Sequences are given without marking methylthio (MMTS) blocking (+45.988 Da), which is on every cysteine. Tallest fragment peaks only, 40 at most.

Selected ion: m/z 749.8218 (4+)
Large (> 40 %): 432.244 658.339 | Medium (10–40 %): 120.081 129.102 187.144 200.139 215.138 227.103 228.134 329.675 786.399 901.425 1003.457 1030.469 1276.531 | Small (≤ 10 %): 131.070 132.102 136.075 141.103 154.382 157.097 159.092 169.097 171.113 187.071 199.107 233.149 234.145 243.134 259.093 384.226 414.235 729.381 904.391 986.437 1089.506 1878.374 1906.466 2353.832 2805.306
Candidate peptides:
#1 GVINLEECVIEDASDSDMEDGAPEPTSK 0.90
Modified residues: only the fixed ones; Calculated mass: 2995.2620 Da; Mass error: -1.3 ppm; Intensity explained: 80%; Bond coverage: 12 of 27; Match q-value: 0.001; Protein: dynamin GTPase (AXG93_1838s1110, A0A176WGT2); Protein positions: 619-646; Protein's organism: Marchantia polymorpha; Order taken from the database: G1-V2, I3-N4, L5-C8, I10-S16, D17-M18, P23-E24, P25-T26, S27-K28
Peaks accounted for: 658.339 (y_6); 432.244 (y_4); 901.425 (y_9); 129.102 (a_2); 786.399 (y_8); 227.103 (int(PE)); 1003.457 (b_9); 329.675 (y_6^2); 228.134 (int(IN)); 215.138 (int(LE-28)); 1030.469 (y_10); 1276.531 (y_12); 200.139 (int(IN-28)); 904.391 (b_8); 199.107 (int(PT)); 234.145 (y_2); 187.071 (int(DA)); 157.097 (b_2); 141.103 (int(AP-28)); 986.437 (b_9-17); 414.235 (y_4-18); 384.226 (b_4); 729.381 (y_7); 243.134 (int(LE)); 171.113 (int(PT-28)); 259.093 (int(EE)); 169.097 (int(AP))

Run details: Taxon: Marchantia polymorpha. Cleavage enzyme: trypsin. Spectra from Orbitrap Exploris 480, fragmentation method HCD.